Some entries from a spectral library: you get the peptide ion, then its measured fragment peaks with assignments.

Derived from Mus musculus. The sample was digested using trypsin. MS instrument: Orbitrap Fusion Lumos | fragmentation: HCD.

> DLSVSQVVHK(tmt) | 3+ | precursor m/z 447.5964
120.081 22.4
138.091 3.6
141.102 9.1
156.102 7.2
159.076 7.9
159.113 21.9 <int SV-CO>
178.201 9.0
181.061 3.8
183.113 9.0
184.097 4.0
187.071 25.5
187.108 14.6 <int SV>
191.118 4.1
201.123 100.0 <a2>
216.098 29.2 <int SQ>
229.118 7.9 <b2>
230.170 21.5 <cleaved tag>
233.165 7.1
237.135 5.3 <int VH>
257.171 23.8 <y2++>
297.156 4.6 <int VSQ-H2O>
298.140 7.3 <b3-H2O>
306.705 6.5 <y3++>
315.166 13.6 <int VSQ>
349.162 4.1
376.276 62.7 <y1>
384.188 5.3
463.308 4.0
463.785 4.4 <y6++>
489.360 8.2
490.363 8.7
513.335 69.4 <y2>
560.397 4.6
561.400 6.2
562.376 7.5
612.403 42.8 <y3>
707.465 3.9
708.468 16.5
711.471 14.0 <y4>
926.561 3.8 <y6>
ID confidence: 99%